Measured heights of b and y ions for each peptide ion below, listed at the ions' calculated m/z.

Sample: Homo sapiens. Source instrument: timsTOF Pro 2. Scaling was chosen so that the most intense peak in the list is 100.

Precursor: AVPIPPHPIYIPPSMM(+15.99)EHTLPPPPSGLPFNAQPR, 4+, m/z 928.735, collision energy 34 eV
381.250 Th / 61 b4+
400.230 Th / 68 y3+
415.219 Th / 90 y7++
471.761 Th / 93 y8++
585.310 Th / 62 y5+
592.315 Th / 26 y11++
732.379 Th / 67 y6+
737.894 Th / 48 y14++
829.432 Th / 76 y7+
999.537 Th / 100 y9+
1085.614 Th / 24 b10+
1119.576 Th / 47 b20++
1183.622 Th / 51 y11+
1385.708 Th / 63 b26++

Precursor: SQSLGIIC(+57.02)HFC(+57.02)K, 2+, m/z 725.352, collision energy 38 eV
216.098 Th / 100 b2+
303.130 Th / 83 b3+
454.212 Th / 91 y3+
473.235 Th / 48 b5+
586.320 Th / 51 b6+
591.271 Th / 55 y4+
699.404 Th / 53 b7+
751.301 Th / 15 y5+
864.385 Th / 98 y6+
977.470 Th / 70 y7+
996.493 Th / 96 b9+
1034.491 Th / 44 y8+
1147.575 Th / 59 y9+
1234.607 Th / 91 y10+
1362.666 Th / 61 y11+

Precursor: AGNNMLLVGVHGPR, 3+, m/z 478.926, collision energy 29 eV
272.172 Th / 98 y2+
329.193 Th / 100 y3+
361.209 Th / 93 y7++
466.252 Th / 72 y4+
582.303 Th / 54 b12++
622.342 Th / 77 y6+
714.360 Th / 78 b7+
721.410 Th / 65 y7+
834.494 Th / 46 y8+
947.578 Th / 56 y9+

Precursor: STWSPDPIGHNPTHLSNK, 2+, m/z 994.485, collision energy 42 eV
348.188 Th / 94 y3+
375.166 Th / 100 b3+
461.272 Th / 56 y4+
462.198 Th / 82 b4+
598.331 Th / 65 y5+
674.278 Th / 83 b6+
796.431 Th / 92 y7+
910.474 Th / 60 y8+
941.436 Th / 58 b9+
1104.554 Th / 27 y10+
1192.538 Th / 44 b11+

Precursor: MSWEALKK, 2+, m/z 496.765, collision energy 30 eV
275.208 Th / 66 y2+
459.329 Th / 67 y4+
588.372 Th / 100 y5+
605.239 Th / 55 b5+
718.323 Th / 42 b6+
774.451 Th / 53 y6+
846.418 Th / 37 b7+
861.483 Th / 63 y7+

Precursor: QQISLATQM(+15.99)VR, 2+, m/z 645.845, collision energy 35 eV
257.124 Th / 11 b2+
421.223 Th / 68 y3+
549.281 Th / 37 y4+
570.325 Th / 12 b5+
650.329 Th / 50 y5+
721.366 Th / 61 y6+
834.450 Th / 65 y7+
870.468 Th / 42 b8+
921.482 Th / 91 y8+
1034.566 Th / 100 y9+

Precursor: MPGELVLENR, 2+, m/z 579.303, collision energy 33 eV
286.122 Th / 36 b3+
289.162 Th / 90 y2+
415.165 Th / 33 b4+
418.204 Th / 95 y3+
528.249 Th / 55 b5+
531.289 Th / 67 y4+
627.317 Th / 23 b6+
630.357 Th / 82 y5+
743.441 Th / 88 y6+
869.444 Th / 30 b8+
872.484 Th / 38 y7+
929.505 Th / 100 y8+
1026.558 Th / 89 y9+

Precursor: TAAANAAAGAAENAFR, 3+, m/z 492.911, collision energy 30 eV
244.129 Th / 79 b3+
318.659 Th / 94 y5++
354.177 Th / 42 y6++
393.224 Th / 70 y3+
418.206 Th / 81 y8++
429.209 Th / 64 b5+
500.246 Th / 56 b6+
507.267 Th / 100 y4+
571.283 Th / 60 b7+
636.310 Th / 46 y5+
699.342 Th / 60 b9+
707.347 Th / 59 y6+
770.379 Th / 60 b10+
778.384 Th / 43 y7+
835.406 Th / 59 y8+
906.443 Th / 41 y9+
977.480 Th / 36 y10+

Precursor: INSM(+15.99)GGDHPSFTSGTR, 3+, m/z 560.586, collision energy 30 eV
315.166 Th / 23 b3+
426.714 Th / 100 y8++
462.202 Th / 22 b4+
495.244 Th / 31 y9++
521.268 Th / 39 y5+
609.779 Th / 45 y12++
668.336 Th / 26 y6+
683.296 Th / 44 y13++
726.812 Th / 32 y14++
753.320 Th / 51 b15++
755.368 Th / 9 y7+
783.834 Th / 47 y15++
852.421 Th / 40 y8+

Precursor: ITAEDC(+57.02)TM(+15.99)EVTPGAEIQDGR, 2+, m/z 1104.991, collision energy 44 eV
475.226 Th / 70 y4+
530.246 Th / 57 b5+
588.310 Th / 26 y5+
690.276 Th / 38 b6+
845.411 Th / 61 y8+
938.359 Th / 58 b8+
942.464 Th / 51 y9+
1043.512 Th / 100 y10+
1142.580 Th / 38 y11+
1166.470 Th / 47 b10+
1271.623 Th / 47 y12+
1519.706 Th / 63 y14+